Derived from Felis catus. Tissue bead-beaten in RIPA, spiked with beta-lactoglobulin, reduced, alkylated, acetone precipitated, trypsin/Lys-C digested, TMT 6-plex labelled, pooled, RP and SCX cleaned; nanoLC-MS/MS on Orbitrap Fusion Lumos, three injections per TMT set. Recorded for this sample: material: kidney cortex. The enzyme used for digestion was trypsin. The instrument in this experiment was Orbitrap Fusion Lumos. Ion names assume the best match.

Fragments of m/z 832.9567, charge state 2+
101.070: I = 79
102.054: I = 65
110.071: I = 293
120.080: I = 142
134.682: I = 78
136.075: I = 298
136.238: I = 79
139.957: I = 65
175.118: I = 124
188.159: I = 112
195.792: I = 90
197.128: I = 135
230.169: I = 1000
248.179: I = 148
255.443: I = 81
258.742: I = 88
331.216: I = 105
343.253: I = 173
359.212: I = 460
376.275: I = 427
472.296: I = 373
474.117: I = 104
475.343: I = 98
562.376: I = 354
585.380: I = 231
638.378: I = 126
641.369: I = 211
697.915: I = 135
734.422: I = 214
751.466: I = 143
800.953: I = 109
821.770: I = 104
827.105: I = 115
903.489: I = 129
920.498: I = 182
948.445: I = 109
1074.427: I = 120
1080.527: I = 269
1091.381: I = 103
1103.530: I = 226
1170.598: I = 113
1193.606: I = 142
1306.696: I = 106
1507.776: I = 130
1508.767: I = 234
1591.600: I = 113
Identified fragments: 102.054 imm. E; 230.169 tag ion; 331.216 a1; 359.212 b1; 376.275 y1; 472.296 b2; 475.343 y2; 562.376 y3; 585.380 b3; 734.422 y5; 920.498 y6; 1080.527 y7; 1103.530 b7; 1193.606 y8; 1306.696 y9
Candidates, best first:
* (+229.16)-ELIC(+57.02)WGDSVK(+229.16) (prob. 0.99)
Formula: C69[13C]8H123N15[15N]2O21S; Mass error: -1.2 ppm; Bonds covered: 8 of 9; Organism: Felis catus